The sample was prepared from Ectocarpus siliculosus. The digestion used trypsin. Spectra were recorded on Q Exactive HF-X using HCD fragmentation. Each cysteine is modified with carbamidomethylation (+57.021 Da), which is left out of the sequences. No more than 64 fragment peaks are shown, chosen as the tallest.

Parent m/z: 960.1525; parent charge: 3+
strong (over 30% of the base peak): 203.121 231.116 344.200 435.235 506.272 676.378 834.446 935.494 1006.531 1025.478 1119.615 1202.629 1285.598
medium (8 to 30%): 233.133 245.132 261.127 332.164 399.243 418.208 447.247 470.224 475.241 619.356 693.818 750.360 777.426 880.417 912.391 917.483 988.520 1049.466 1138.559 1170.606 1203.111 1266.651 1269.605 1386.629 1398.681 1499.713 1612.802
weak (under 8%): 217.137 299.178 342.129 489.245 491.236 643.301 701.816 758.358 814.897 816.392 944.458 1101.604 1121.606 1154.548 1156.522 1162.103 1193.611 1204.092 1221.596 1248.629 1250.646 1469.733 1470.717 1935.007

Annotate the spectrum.
435.235 y3 +PYR; 506.272 y4 +A; 619.356 y5 +I; 676.378 y6 +G; 777.426 y7 +T; 834.446 y8 +G; 935.494 y9 +T; 1006.531 y10 +A; 1119.615 y11 +I; 1266.651 y12 +M(+15.99); 231.116 b2 +VM; 344.200 b3 +L; 475.241 b4 +M; 944.458 b8; 1386.629 b12; 693.818 b12^2+; 1499.713 b13 +L; 750.360 b13^2+; 1612.802 b14 +I; 880.417 b15^2+ +M(+15.99); 418.208 y3-NH3; 489.245 y4-NH3; 917.483 y9-H2O; 988.520 y10-H2O; 1101.604 y11-H2O; 1193.611 y22-H2O^2+; 203.121 a2; 447.247 a4; 217.137 int(ML-CO); 233.133 int(IM(+15.99)-CO); 245.132 int(ML); 261.127 int(IM(+15.99)); 332.164 int(M(+15.99)IA); 342.129 int(PED); 470.224 int(PEDK)

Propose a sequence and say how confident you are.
{"VMLMPEDKPETDLIM(+15.99)IATGTGIAPYR": "high"}